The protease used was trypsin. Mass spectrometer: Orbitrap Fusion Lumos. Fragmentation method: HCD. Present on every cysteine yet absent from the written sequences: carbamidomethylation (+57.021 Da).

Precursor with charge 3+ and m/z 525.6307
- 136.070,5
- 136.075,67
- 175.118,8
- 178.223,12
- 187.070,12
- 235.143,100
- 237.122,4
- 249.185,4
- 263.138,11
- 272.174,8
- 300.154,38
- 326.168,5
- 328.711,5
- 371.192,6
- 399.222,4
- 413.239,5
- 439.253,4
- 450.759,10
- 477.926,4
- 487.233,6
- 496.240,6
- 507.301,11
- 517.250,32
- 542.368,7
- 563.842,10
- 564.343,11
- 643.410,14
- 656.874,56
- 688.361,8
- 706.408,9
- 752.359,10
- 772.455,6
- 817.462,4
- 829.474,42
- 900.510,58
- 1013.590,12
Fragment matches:
  136.075 imm. Y
  187.070 internal GE
  235.143 a2
  263.138 b2
  300.154 internal GEL
  371.192 internal LAGE
  399.222 internal VGEL
  413.239 internal GELL
  450.759 y9++
  507.301 y10++
  542.368 y5
  563.842 y11++
  564.343 y11++ M+1
  643.410 y6
  656.874 y13++
  706.408 y14++
  772.455 y7
  829.474 y8
  900.510 y9
  1013.590 y10
Sequence: YVGELLAGETGPLKK - near certain
Molecular formula: C72H119N17O22
Calculated monoisotopic mass: 1573.8716 Da
Mass error: -0.8 ppm
Explained intensity: 80%
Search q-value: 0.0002